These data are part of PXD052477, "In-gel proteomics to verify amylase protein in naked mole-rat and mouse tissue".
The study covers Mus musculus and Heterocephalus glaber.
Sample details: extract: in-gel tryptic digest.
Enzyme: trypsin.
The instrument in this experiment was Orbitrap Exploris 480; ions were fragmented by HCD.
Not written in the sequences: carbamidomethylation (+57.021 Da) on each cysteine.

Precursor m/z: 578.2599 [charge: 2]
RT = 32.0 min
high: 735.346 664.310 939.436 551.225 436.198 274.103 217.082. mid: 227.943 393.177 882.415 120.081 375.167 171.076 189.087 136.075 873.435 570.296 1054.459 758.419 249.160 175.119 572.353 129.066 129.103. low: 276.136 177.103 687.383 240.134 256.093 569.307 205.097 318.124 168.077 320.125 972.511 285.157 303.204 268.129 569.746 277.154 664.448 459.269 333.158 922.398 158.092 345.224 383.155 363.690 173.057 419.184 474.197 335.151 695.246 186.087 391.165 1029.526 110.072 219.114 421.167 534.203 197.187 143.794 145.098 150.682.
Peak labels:
120.081 imm(F)
158.092 y1-NH3
173.057 internal DG
175.119 y1
177.103 internal GF-CO
189.087 a2
205.097 internal GF
217.082 b2
219.114 internal FA
256.093 b3-H2O
274.103 b3
276.136 internal GFA
318.124 y2-NH3
320.125 internal DGF
335.151 y2
436.198 y3
474.197 b5-H2O
534.203 y4-NH3
551.225 y4
569.746 precursor-NH3²⁺
664.310 y5
735.346 y6
882.415 y7
939.436 y8
1054.459 y9
Peptide candidates: {"TDGFALDTCR": "99%"}
Chemical formula: C47H74N14O18S; Error: +2.3 ppm; Share of listed intensity explained: 64%; Cleavages seen: 9 of 9; Order taken from the database: none